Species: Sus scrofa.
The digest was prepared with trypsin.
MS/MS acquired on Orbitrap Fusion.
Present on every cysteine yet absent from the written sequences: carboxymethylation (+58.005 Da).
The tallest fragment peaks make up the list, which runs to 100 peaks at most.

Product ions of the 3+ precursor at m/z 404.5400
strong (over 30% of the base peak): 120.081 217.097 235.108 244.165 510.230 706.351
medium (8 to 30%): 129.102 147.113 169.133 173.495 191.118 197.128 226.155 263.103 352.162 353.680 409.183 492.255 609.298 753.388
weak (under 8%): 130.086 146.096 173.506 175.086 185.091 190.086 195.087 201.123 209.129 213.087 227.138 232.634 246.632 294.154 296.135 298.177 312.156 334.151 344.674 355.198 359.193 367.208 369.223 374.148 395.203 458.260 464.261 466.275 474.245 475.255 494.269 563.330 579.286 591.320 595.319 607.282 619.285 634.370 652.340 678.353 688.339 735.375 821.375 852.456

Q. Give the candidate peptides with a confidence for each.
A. {"FDPVTGHVDPK": "99%"}

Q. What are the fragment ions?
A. 120.081 is immonium F, 129.102 is y1-H2O, 130.086 is y1-NH3, 147.113 is y1, 169.133 is int. PV-CO, 185.091 is int. DP-CO, 195.087 is int. GH, 197.128 is int. PV, 201.123 is int. VT, 213.087 is int. DP, 226.155 is y2-H2O, 227.138 is y2-NH3, 235.108 is a2, 244.165 is y2, 263.103 is b2, 294.154 is int. GHV, 296.135 is int. TGH, 298.177 is int. PVT, 312.156 is int. DPV, 352.162 is int. HVD, 355.198 is int. PVTG, 359.193 is y3, 395.203 is int. VTGH, 409.183 is int. GHVD, 458.260 is y4, 475.255 is y9 2+, 492.255 is int. PVTGH, 591.320 is int. PVTGHV, 595.319 is y5, 652.340 is y6, 735.375 is y7-H2O, 753.388 is y7, 852.456 is y8

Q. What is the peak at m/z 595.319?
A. m/z 595.319 is due to y5, that is, the last 5 residues (HVDPK), charge 1+.

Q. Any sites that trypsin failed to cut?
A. Zero missed sites.

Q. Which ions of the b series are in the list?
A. b2.